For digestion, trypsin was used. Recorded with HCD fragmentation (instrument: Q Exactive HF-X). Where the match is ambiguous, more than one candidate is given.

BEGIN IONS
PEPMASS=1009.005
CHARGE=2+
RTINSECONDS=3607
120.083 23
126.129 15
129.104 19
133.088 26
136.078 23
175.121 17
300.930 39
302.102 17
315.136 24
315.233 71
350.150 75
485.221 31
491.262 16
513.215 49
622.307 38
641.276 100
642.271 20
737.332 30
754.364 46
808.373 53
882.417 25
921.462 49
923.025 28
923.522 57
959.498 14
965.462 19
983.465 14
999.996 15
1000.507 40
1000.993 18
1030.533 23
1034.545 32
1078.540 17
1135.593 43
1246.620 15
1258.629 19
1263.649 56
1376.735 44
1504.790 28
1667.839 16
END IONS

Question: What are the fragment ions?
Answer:
* 175.121 = y1 +R
* 491.262 = y4 +SQT
* 622.307 = y5 +M
* 737.332 = y6 +D
* 808.373 = y7 +A
* 921.462 = y8 +L
* 1034.545 = y9 +L
* 1135.593 = y10 +T
* 1263.649 = y11 +Q
* 1376.735 = y12 +L
* 1504.790 = y13 +Q
* 1667.839 = y14 +Y
* 350.150 = b3 +[Gln->pyro-Glu]-QTH
* 513.215 = b4 +Y
* 641.276 = b5 +Q
* 754.364 = b6 +L
* 882.417 = b7 +Q
* 983.465 = b8 +T
* 1246.620 = y11-NH3
* 965.462 = b8-H2O
* 1078.540 = b9-H2O
* 485.221 = a4
* 999.996 = p-H2O(2+)
* 1000.507 = p-NH3(2+)
* 136.078 = imm(Y)

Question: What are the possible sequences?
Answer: {"[Gln->pyro-Glu]-QTHYQLQTLLADMSQTR": "confident"}

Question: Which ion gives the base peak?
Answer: m/z 641.276: b5, the first 5 residues (QTHYQ), charge 1+.

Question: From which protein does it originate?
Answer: Putative helicase DnaB chromosome replication initiation and membrane attachment protein (BTBSAS_10210, A0A2X0QC69, Brochothrix thermosphacta), residues 67 to 83; the same sequence is also encoded elsewhere (other genes: 1).